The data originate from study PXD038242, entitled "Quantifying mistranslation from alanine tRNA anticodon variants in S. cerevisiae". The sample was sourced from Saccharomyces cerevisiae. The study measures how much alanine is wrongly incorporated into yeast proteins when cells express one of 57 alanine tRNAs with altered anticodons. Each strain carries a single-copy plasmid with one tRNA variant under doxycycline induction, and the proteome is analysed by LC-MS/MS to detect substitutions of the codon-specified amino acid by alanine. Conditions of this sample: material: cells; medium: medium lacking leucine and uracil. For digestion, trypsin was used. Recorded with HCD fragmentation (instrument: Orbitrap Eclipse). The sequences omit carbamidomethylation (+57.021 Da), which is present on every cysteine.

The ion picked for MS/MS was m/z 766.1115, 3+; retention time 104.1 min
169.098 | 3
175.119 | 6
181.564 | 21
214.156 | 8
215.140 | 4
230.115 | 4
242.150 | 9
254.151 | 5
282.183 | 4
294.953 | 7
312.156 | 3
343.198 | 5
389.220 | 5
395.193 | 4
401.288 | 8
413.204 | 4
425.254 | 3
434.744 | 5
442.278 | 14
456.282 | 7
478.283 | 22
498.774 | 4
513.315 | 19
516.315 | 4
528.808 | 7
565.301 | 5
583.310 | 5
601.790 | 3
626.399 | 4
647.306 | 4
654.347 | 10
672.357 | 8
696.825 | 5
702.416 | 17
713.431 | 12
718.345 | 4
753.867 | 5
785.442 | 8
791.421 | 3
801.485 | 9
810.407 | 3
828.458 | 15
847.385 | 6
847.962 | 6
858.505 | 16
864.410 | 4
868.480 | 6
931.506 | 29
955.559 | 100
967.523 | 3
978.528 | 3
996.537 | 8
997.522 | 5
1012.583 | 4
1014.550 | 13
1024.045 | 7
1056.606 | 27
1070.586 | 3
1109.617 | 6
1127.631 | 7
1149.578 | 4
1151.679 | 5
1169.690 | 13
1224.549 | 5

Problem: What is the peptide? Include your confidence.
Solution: ESLTK[Acetyl]ALTQILTPGVSVDLLR
Certainty: 99%

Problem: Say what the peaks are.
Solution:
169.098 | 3 [unassigned]
175.119 | 6 [y1]
181.564 | 21 [unassigned]
214.156 | 8 [K[Acetyl]A-CO internal]
215.140 | 4 [LT internal]
230.115 | 4 [TQ internal]
242.150 | 9 [K[Acetyl]A internal]
254.151 | 5 [PGV internal]
282.183 | 4 [unassigned]
294.953 | 7 [unassigned]
312.156 | 3 [b3-H2O]
343.198 | 5 [y6-NH3^2]
389.220 | 5 [unassigned]
395.193 | 4 [unassigned]
401.288 | 8 [y3]
413.204 | 4 [b4-H2O]
425.254 | 3 [unassigned]
434.744 | 5 [b8-H2O^2]
442.278 | 14 [unassigned]
456.282 | 7 [LTK[Acetyl]A internal]
478.283 | 22 [y9^2]
498.774 | 4 [b9-H2O^2]
513.315 | 19 [unassigned]
516.315 | 4 [y4]
528.808 | 7 [y10^2]
565.301 | 5 [unassigned]
583.310 | 5 [b5-H2O]
601.790 | 3 [unassigned]
626.399 | 4 [unassigned]
647.306 | 4 [unassigned]
654.347 | 10 [b6-H2O]
672.357 | 8 [b6]
696.825 | 5 [unassigned]
702.416 | 17 [y6]
713.431 | 12 [unassigned]
718.345 | 4 [unassigned]
753.867 | 5 [unassigned]
785.442 | 8 [b7]
791.421 | 3 [unassigned]
801.485 | 9 [y7]
810.407 | 3 [unassigned]
828.458 | 15 [unassigned]
847.385 | 6 [unassigned]
847.962 | 6 [unassigned]
858.505 | 16 [y8]
864.410 | 4 [unassigned]
868.480 | 6 [b8-H2O]
931.506 | 29 [unassigned]
955.559 | 100 [y9]
967.523 | 3 [unassigned]
978.528 | 3 [unassigned]
996.537 | 8 [b9-H2O]
997.522 | 5 [b9-NH3]
1012.583 | 4 [unassigned]
1014.550 | 13 [b9]
1024.045 | 7 [unassigned]
1056.606 | 27 [y10]
1070.586 | 3 [unassigned]
1109.617 | 6 [b10-H2O]
1127.631 | 7 [b10]
1149.578 | 4 [unassigned]
1151.679 | 5 [y11-H2O]
1169.690 | 13 [y11]
1224.549 | 5 [unassigned]

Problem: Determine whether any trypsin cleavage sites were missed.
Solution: It has none.

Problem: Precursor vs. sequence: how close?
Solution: +3.4 ppm, based on a calculated m/z of 766.1089.